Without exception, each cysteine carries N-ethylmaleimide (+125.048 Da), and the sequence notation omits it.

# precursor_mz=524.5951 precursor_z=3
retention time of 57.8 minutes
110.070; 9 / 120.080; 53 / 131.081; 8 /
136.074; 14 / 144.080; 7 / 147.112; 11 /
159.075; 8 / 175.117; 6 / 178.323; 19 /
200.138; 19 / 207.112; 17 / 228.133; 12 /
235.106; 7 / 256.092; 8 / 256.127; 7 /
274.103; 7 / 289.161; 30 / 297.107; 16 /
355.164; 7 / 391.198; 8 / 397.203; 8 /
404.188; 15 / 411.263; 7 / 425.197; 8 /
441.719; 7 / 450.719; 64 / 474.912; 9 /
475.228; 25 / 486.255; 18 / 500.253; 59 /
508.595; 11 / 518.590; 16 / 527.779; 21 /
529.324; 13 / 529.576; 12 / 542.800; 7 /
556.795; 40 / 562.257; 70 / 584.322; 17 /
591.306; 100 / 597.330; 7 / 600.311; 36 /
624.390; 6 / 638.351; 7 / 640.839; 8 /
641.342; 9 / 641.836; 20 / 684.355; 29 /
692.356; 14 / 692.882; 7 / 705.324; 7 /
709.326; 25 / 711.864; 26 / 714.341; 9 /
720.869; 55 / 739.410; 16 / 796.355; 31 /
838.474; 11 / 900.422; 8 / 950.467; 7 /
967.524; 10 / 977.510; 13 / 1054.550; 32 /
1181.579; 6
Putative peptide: MGTDISEVDHLNIK
ID confidence: confident
Modifications: none; Calculated monoisotopic mass: 1570.7661 Da; Mass error: -1.7 ppm; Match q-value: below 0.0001; Neutral mass: 1570.763 Da; Termini: one end was not made by the enzyme
What each peak is:
mz,ion
110.070,immonium H
147.112,y1
256.092,GTD-H2O internal
274.103,GTD internal
518.590,prec-H2O 3+
527.779,y9 2+
584.322,y10 2+
624.390,y5
641.836,y11 2+
692.356,y12 2+
711.864,y13-H2O 2+
720.869,y13 2+
739.410,y6
838.474,y7
967.524,y8
1054.550,y9

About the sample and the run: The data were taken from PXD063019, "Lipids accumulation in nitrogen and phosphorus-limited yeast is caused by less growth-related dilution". Species listed for the study: Yarrowia lipolytica and Rhodotorula toruloides. The sample: strain: IFO0880; material: cells; method: label-free data-dependent acquisition, Orbitrap Fusion Lumos. Proteolysis: trypsin. Method used for fragmentation: HCD.